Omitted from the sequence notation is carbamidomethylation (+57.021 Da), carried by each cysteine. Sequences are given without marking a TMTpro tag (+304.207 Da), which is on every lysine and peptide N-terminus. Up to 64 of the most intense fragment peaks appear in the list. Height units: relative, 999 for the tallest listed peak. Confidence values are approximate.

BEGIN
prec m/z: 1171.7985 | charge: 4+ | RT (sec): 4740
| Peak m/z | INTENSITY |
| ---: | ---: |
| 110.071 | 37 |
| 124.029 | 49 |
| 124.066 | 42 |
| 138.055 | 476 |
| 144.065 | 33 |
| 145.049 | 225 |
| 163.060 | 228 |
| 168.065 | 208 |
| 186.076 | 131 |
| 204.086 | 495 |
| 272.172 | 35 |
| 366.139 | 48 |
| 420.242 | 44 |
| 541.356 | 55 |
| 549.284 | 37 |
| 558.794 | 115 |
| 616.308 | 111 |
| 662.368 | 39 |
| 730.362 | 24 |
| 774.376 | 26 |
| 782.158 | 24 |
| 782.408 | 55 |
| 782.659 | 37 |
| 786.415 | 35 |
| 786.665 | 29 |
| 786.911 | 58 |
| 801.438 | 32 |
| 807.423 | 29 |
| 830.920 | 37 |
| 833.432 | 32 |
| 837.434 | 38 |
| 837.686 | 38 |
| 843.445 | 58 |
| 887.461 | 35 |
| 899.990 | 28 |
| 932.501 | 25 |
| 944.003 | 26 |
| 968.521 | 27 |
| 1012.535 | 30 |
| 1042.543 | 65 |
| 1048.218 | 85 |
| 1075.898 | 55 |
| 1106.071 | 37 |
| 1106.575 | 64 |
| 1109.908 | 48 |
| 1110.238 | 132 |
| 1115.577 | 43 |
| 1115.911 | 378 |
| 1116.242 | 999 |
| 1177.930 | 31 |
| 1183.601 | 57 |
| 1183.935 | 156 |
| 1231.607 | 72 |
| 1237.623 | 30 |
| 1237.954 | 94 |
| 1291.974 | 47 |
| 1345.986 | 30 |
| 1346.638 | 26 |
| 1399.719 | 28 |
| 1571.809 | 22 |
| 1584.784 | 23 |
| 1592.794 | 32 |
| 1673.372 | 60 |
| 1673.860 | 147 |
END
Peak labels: y2 +PR 272.172 | y4 +IR 541.356 | y6 +ME 801.438 | y9++ +SVE 558.794 | y10 +D 1231.607 | y10++ 616.308 | y11 +D 1346.638 | y12++ +L 730.362 | y13++ +I 786.911 | y14++ +L 843.445 | y15++ +L 899.990 | y16++ +H 968.521 | y19++ +STS 1106.071 | b1 +D 420.242 | b2 +E 549.284 | b3 +I 662.368 | b5 +GN 833.432 | b6 +V 932.501 | HexNAc fragment oxonium 138.055 | HexNAc fragment oxonium 144.065 | HexNAc-2H2O oxonium 168.065 | HexNAc-H2O oxonium 186.076 | HexNAc oxonium 204.086 | HexHexNAc oxonium 366.139 | Y0++++ 786.415 | Y0+++ 1048.218 | Y1+++ 1115.911 | Y2+++ 1183.601 | Y3+++ 1237.623 | Y0++ 1571.809 | Y1++ 1673.372 | immonium H 110.071 | Y0++++ isotope 786.665 | y19++ isotope 1106.575 | Y1+++ isotope 1116.242 | Y2+++ isotope 1183.935 | Y3+++ isotope 1237.954 | Y1++ isotope 1673.860
Best candidate: DEIGN[Glycan:HexNAc2Hex7]VSTSHLLILDDSVEMEIRPR via the M+1 peak
Match confidence: 0.90
Close rivals: n/a
Formula: C186[13C]7H321N37[15N]2O91S | Backbone bonds with an ion: 16 of 24 | Source protein: Dolichyl-diphosphooligosaccharide--protein glycosyltransferase subunit 1 (RPN1, P04843) | Protein positions: 295-319 | Taxon: Homo sapiens

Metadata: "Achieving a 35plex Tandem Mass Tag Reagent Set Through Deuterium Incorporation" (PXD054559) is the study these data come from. Sample species: Homo sapiens. Recorded for this sample: material: cells. Enzyme used for proteolysis: trypsin. Fragmentation mode: HCD.